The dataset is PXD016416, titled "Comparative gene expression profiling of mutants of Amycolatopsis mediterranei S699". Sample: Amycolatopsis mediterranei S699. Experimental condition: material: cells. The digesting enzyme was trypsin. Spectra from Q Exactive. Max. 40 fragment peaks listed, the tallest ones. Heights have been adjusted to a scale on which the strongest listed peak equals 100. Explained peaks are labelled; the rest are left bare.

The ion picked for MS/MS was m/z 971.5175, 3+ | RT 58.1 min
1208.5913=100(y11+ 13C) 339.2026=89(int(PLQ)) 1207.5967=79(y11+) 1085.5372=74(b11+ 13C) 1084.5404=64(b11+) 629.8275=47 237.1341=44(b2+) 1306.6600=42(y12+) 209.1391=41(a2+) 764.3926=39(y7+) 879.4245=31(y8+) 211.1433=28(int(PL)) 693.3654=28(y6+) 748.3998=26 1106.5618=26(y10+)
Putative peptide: HVPPPAADLDAPLQALVTNLDASNFLGR
Certainty: highly likely, 90%
Calculated monoisotopic mass: 2911.5192 Da
Precursor error: +3.9 ppm
Share of listed intensity explained: 90%
Bond coverage: 8 of 27
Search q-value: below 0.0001
Protein: Large ribosomal subunit assembly factor BipA (bipA, A0A9R0P5I1)
Location: 224-251
Order taken from the database: H1-V2, P3-A11, P12-L16, N19-L20, S23-R28